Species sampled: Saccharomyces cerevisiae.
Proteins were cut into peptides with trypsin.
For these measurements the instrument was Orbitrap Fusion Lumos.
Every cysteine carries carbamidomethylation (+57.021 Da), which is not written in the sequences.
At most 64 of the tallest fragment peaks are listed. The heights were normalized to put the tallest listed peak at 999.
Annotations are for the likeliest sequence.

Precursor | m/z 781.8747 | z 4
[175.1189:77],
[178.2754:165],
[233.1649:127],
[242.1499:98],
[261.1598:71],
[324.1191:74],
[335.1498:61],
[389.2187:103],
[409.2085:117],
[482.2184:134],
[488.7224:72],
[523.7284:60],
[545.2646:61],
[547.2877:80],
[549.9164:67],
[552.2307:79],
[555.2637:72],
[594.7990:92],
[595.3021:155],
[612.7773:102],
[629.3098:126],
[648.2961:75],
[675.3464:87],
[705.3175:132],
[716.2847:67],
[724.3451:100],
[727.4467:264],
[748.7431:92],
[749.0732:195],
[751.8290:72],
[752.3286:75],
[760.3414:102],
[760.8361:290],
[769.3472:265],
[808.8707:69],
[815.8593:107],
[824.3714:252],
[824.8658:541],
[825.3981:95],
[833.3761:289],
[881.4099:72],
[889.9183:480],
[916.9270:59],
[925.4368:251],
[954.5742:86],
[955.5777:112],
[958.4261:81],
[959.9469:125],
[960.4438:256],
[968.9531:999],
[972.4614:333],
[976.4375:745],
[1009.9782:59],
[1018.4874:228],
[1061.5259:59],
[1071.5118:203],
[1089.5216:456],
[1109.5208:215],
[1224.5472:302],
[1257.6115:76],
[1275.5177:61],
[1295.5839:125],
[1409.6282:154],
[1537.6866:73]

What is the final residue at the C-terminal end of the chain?
It is arginine (R).

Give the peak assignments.
175.1189 = y1 +R, 335.1498 = y2 +C, 482.2184 = y3 +F, 595.3021 = y4 +L, 724.3451 = y5 +E, 825.3981 = y6 +T, 972.4614 = y7 +F, 1109.5208 = y8 +H, 555.2637 = y8 2+, 1224.5472 = y9 +N(deam), 612.7773 = y9 2+, 1295.5839 = y10 +A, 648.2961 = y10 2+, 1409.6282 = y11 +N, 705.3175 = y11 2+, 1537.6866 = y12 +Q, 769.3472 = y12 2+, 833.3761 = y13 2+ +Q, 889.9183 = y14 2+ +I, 925.4368 = y15 2+ +A, 968.9531 = y16 2+ +S, 1018.4874 = y17 2+ +V, 261.1598 = b2 +FL, 389.2187 = b3 +Q, 547.2877 = b5 +GT, 675.3464 = b6 +Q, 976.4375 = b9 +ADD, 1089.5216 = b10 +L, 760.3414 = y12-H2O 2+, 760.8361 = y12-NH3 2+, 824.3714 = y13-H2O 2+, 824.8658 = y13-NH3 2+, 881.4099 = y14-NH3 2+, 916.9270 = y15-NH3 2+, 959.9469 = y16-H2O 2+, 960.4438 = y16-NH3 2+, 1009.9782 = y17-NH3 2+, 958.4261 = b9-H2O, 1071.5118 = b10-H2O, 1257.6115 = b12-H2O, 233.1649 = a2, 1061.5259 = a10, 242.1499 = int(LQ)

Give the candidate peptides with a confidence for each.
FLQGTQADDLVSAIQQNAN(deam)HFTELFCR (almost certain)